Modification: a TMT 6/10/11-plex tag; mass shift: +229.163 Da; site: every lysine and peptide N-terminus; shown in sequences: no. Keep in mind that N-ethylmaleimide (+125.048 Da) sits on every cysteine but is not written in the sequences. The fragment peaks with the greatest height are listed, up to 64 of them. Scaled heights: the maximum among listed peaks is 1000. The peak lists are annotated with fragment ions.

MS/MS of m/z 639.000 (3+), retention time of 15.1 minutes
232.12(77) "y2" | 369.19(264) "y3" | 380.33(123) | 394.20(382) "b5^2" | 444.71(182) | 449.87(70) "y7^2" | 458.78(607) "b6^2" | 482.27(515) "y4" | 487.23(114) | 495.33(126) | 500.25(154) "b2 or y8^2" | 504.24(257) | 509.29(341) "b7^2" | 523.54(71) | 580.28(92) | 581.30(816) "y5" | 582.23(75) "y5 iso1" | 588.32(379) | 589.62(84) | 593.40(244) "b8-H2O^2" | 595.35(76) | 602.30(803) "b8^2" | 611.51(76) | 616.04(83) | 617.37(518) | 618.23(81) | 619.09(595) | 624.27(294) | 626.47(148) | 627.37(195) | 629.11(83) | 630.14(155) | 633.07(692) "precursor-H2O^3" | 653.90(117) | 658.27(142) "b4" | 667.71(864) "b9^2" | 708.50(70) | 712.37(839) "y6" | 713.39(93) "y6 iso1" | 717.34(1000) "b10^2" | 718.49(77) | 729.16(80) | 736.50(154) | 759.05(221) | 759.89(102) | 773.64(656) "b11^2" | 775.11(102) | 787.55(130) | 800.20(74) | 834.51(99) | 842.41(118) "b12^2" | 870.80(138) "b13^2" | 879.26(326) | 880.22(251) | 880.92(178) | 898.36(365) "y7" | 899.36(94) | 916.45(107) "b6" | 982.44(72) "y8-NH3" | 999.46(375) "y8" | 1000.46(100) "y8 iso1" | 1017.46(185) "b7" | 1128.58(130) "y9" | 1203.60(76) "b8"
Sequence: RNSAEETWMVIHGR 99%
Formula: C79[13C]4H132N25[15N]O24S; Bonds covered: 10 of 13; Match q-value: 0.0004; Protein's organism: Mus musculus; Residues the ladder does not order: R1-A4

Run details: Organism: Mus musculus. Digestion was done with trypsin. Acquisition: CID on LTQ Orbitrap Velos. Fragment tolerance: 0.5 m/z.